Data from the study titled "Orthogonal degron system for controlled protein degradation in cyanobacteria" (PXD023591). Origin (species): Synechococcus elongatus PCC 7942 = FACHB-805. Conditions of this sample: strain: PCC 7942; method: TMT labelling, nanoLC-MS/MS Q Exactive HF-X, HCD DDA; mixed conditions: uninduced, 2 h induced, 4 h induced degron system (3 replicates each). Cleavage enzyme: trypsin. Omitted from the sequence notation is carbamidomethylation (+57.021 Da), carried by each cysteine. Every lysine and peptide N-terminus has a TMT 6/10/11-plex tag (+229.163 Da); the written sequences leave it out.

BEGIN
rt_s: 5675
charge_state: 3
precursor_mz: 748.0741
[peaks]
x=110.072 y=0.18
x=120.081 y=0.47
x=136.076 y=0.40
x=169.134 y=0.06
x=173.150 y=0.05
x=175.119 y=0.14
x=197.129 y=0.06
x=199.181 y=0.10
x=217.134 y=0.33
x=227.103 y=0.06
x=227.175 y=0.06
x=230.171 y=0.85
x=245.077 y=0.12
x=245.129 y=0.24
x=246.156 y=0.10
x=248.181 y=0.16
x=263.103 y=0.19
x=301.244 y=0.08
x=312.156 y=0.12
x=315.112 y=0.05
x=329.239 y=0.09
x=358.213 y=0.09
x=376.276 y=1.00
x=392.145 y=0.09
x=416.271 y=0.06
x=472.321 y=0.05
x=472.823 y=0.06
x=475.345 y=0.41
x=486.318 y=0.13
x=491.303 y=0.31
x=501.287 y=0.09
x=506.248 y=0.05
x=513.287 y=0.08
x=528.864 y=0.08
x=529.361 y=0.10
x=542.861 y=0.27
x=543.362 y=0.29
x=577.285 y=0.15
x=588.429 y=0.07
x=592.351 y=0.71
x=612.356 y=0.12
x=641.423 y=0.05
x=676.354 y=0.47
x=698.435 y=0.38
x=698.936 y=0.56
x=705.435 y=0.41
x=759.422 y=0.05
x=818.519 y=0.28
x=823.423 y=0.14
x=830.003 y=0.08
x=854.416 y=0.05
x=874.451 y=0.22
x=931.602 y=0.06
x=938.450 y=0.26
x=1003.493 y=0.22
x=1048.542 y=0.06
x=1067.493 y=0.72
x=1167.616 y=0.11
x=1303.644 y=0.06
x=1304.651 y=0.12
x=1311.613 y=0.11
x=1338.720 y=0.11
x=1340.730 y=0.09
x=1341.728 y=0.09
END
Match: M(ox)EAVFDEPFILITDK (prob. 0.99)
PTMs: oxidation on M1
Chemical formula: C98[13C]8H166N18[15N]2O30S
Error: -0.2 ppm
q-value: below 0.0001
Order not shown by the fragments: M1-E2, P8-F9
Fragment annotation:
- 120.081: Imm-F
- 199.181: int IL-28
- 217.134: int PF-28
- 227.103: int EP
- 227.175: int IL
- 230.171: cleaved tag
- 245.077: int DE
- 245.129: int PF
- 246.156: y2^2
- 263.103: int FD
- 358.213: int PFI
- 376.276: y1
- 392.145: int FDE
- 491.303: y2
- 506.248: b2
- 513.287: b3-64
- 577.285: b3
- 592.351: y3
- 612.356: b4-64
- 676.354: b4
- 705.435: y4
- 759.422: b5-64
- 818.519: y5
- 823.423: b5
- 874.451: b6-64
- 931.602: y6
- 938.450: b6
- 1003.493: b7-64
- 1067.493: b7
- 1311.613: b9